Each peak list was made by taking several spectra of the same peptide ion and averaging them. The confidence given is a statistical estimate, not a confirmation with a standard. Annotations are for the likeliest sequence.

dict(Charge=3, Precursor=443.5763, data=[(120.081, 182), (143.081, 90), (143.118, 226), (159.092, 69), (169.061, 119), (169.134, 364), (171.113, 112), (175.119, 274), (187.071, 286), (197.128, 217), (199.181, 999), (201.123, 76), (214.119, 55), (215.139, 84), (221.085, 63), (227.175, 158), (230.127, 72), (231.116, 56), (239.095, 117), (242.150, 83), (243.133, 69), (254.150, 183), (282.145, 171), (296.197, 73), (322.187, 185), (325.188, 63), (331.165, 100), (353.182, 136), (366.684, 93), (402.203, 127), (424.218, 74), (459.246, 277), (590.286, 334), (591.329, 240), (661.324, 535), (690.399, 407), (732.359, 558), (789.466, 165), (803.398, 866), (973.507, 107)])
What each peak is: 175.119 = y1 +R | 322.187 = y2 +F | 459.246 = y3 +H | 230.127 = y3^2 | 590.286 = y4 +M | 661.324 = y5 +A | 331.165 = y5^2 | 732.359 = y6 +A | 366.684 = y6^2 | 803.398 = y7 +A | 402.203 = y7^2 | 973.507 = y9 +GI | 227.175 = b2 +LI | 199.181 = a2 | 143.081 = int. AA | 143.118 = int. GI-28 | 169.061 = int. EG-18 | 171.113 = int. GI | 187.071 = int. EG | 214.119 = int. AAA | 215.139 = int. IE-28 | 242.150 = int. GIA | 243.133 = int. IE | 120.081 = F immonium
Proposed sequence: LIEGIAAAMHFR - 99%
Modified residues: none | Theoretical neutral mass: 1327.7071 Da | Share of listed intensity explained: 71% | Bond coverage: 9 of 11 | Organism: Escherichia coli

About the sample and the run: Organism: Escherichia coli. Peptides were fragmented with HCD.